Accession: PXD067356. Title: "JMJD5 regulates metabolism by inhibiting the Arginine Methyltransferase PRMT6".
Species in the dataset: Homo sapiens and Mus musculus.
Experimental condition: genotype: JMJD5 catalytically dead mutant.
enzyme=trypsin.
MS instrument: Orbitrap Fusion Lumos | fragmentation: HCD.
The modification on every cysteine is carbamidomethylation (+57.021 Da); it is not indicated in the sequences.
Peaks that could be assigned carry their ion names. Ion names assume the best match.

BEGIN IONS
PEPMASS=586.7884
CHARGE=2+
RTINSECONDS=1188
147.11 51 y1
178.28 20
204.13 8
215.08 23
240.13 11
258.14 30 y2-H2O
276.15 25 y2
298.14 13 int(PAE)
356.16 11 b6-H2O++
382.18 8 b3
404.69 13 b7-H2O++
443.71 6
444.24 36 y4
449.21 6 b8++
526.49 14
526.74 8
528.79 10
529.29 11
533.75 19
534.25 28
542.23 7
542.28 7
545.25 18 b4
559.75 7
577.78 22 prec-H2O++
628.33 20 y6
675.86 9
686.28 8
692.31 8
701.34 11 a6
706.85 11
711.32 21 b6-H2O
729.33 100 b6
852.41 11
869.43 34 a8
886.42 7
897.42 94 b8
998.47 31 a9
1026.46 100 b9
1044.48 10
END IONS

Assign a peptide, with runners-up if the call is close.
[Gln->pyro-Glu]-QNRYPSPAEK
Estimated probability: 0.99